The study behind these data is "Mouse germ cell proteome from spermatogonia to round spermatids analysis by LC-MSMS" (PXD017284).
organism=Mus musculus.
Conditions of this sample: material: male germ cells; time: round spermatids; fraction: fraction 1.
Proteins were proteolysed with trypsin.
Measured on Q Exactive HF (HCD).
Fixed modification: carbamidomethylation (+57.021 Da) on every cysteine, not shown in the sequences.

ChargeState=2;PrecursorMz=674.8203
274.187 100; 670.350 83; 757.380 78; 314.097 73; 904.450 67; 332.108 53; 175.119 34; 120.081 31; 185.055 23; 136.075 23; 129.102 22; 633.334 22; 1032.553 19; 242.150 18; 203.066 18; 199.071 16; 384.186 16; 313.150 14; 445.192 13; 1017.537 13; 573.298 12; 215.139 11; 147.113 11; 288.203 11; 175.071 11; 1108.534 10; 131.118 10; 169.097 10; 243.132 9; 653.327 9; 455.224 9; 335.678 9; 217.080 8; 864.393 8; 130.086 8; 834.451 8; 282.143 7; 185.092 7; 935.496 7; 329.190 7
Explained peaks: imm F (120.081), a_2 (175.071), y_1 (175.119), b_2-H2O (185.055), internal-SP (185.092), internal-SE-H2O (199.071), b_2 (203.066), internal-EL-CO (215.139), internal-SE (217.080), internal-EL (243.132), y_2 (274.187), internal-SPP (282.143), b_3-H2O (314.097), b_3 (332.108), y_6(2+) (335.678), b_4 (445.192), y_5 (573.298), y_6-NH3 (653.327), y_6 (670.350), y_7 (757.380), y_8 (904.450), y_9 (1017.537)
Candidate peptides:
  DSELFSPPSDVR, 99%
Modified residues: none
Molecular formula: C58H89N15O22
Calculated mass: 1347.6307 Da
Mass error: -3.4 ppm
Bonds covered: 8 of 11
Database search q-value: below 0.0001
Organism: Mus musculus
Order not shown by the fragments: D1-S2, P8-D10